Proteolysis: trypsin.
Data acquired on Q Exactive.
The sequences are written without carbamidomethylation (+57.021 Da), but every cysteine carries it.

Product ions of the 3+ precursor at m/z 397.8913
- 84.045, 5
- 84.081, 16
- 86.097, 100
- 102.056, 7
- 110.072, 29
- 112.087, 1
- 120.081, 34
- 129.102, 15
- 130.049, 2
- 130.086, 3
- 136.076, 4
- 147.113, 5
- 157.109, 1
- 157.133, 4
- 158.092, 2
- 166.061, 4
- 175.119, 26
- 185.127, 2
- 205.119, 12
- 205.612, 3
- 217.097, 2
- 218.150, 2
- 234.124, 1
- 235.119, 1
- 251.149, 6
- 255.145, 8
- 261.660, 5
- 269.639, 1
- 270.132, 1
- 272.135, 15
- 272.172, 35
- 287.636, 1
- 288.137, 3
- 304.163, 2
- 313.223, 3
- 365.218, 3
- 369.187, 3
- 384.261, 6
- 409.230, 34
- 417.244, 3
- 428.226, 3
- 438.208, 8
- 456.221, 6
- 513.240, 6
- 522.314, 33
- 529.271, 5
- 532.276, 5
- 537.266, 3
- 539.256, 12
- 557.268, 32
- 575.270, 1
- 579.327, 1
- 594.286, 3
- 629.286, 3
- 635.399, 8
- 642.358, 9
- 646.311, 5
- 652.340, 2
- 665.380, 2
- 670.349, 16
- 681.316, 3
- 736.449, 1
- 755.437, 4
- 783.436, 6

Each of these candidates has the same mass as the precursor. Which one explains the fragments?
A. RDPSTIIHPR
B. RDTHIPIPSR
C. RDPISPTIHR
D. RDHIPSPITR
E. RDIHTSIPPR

A fits best. The number of matched b and y ions is 14 for A, 2 for B, 3 for C, 2 for D and 3 for E.

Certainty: confident
Peak labels:
ion	m/z
imm L/I	86.10
imm H	110.07
imm R-NH3	112.09
y1-H2O	157.11
y1-NH3	158.09
y1	175.12
y3(2+)	205.12
int HP	235.12
int IH	251.15
y2-NH3	255.15
y4(2+)	261.66
b5-H2O(2+)	270.13
b2	272.14
y2	272.17
b3	369.19
y3	409.23
a4	428.23
b4-H2O	438.21
b4	456.22
y4	522.31
a5	529.27
b5-H2O	539.26
b5	557.27
y5	635.40
a6	642.36
b6-H2O	652.34
b6	670.35
y6	736.45
a7	755.44
b7	783.44